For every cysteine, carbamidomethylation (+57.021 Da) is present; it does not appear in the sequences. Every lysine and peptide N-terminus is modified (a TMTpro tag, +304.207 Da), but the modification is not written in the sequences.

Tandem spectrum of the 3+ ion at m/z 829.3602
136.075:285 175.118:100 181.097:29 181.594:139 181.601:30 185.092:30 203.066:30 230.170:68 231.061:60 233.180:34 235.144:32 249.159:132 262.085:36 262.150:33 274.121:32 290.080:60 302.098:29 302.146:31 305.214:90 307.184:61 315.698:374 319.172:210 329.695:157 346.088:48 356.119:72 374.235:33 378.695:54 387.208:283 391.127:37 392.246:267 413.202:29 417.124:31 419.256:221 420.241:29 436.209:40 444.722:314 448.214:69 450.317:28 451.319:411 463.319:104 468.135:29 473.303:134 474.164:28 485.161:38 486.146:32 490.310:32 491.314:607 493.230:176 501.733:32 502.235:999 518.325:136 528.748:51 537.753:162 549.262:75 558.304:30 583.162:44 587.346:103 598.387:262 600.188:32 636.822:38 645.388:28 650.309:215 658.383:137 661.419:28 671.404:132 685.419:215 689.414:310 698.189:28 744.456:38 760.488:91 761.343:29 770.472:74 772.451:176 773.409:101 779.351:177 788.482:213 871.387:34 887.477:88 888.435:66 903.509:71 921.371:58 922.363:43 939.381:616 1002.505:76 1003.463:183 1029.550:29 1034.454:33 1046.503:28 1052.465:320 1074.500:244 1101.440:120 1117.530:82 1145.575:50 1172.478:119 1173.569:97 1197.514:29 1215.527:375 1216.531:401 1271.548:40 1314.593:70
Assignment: NVS(ph)ADDDAVYICETTEGSR
Confidence: 99%
Other possibilities: n/a
Modifications: phosphorylation on S3
Elemental formula: C92[13C]7H158N25[15N]2O43PS
Monoisotopic mass: 2485.0641 Da
Precursor mass error: -2.1 ppm
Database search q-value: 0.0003
Protein match: Obscurin (Obscn, A2AAJ9)
Position in protein: 391-409
Precursor neutral mass: 2485.059 Da
Matched peaks: 939.381: y8; 1216.531: y10 13C; 1215.527: y10; 1052.465: y9; 136.075: Imm-Y; 1074.500: b8-98; 419.256: b1; 650.309: y6; 319.172: y3; 1003.463: b7-98; 779.351: y7; 658.383: b4-98; 518.325: b2; 1101.440: b7; 1172.478: b8; 587.346: b3-98; 773.409: b5-98; 175.118: y1; 1173.569: b9-98; 305.214: whole tag; 549.262: y5; 1314.593: y11; 448.214: y4; 888.435: b6-98; 921.371: y8-18; 346.088: internal DDD; 922.363: y8-17; 1271.548: b9; 391.127: internal CET; 871.387: b5; 1034.454: y9-18; 262.150: y2; 302.146: y3-17; 417.124: internal ADDD; 761.343: y7-18; 302.098: internal ADD; 1197.514: y10-18

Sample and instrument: Organism(s): Mus musculus. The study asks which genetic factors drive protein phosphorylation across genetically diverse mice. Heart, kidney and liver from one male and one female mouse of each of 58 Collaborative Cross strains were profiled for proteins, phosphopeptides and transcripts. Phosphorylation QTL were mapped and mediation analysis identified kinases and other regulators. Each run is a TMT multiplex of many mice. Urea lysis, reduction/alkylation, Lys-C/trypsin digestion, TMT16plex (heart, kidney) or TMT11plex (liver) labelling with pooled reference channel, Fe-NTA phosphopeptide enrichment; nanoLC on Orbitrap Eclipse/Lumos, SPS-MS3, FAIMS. The sample: strain: Collaborative Cross strains (mixed in multiplex); material: heart; treatment: fasted 6 hours; extract: Fe-NTA phosphopeptide enrichment; multiplexed samples: male and female mice of 58 Collaborative Cross strains plus pooled reference. The proteins had been digested by trypsin. Fragmentation method: HCD.